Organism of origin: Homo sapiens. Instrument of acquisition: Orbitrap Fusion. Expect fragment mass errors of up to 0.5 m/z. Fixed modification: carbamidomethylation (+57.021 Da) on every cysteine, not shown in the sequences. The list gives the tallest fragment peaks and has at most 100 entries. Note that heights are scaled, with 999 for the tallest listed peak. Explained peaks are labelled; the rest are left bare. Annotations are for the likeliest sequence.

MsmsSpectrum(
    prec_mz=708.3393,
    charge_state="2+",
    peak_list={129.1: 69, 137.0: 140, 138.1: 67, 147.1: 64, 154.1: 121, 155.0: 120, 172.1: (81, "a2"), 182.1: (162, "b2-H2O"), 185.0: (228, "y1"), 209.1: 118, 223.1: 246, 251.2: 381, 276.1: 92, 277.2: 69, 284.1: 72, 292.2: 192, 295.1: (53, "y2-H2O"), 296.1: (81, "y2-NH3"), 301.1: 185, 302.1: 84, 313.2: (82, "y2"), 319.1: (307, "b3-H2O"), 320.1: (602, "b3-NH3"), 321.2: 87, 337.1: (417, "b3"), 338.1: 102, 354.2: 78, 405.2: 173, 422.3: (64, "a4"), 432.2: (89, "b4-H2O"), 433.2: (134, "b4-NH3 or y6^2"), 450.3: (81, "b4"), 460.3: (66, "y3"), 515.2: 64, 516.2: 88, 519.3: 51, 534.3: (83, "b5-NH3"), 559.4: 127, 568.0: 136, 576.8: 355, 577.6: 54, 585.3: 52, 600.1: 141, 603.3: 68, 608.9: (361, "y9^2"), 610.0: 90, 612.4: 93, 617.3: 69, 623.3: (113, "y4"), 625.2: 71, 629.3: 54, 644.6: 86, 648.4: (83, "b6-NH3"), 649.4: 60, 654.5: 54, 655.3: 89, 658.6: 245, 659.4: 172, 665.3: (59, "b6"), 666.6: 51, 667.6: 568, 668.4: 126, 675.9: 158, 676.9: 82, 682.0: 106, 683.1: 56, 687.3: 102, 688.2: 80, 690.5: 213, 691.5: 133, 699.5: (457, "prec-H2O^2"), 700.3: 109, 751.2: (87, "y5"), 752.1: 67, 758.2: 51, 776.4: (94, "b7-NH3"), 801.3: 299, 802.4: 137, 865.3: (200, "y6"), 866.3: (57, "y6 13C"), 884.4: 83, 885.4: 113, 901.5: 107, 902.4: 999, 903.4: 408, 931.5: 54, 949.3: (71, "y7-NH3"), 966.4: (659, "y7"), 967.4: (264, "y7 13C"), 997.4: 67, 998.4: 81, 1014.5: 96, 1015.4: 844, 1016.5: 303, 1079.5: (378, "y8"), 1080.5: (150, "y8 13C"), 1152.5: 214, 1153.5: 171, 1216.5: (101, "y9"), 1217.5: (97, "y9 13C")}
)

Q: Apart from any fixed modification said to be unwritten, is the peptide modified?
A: Yes, the peptide bears oxidation on M9 and a heavy SILAC label on R11.

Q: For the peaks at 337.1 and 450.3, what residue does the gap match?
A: Here the gap is 113.2, a match for leucine or isoleucine (L/I) with its residue mass of 113.1.

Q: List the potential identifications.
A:
* QAHLTNQYM[Oxidation]QR[Label:13C(6)15N(4)] (confident, 99%)

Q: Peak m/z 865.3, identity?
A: The ion y6 gives the peak at m/z 865.3; it corresponds to the last 6 residues (NQYMQR), charge 1+.

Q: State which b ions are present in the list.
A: b3, b4 and b6.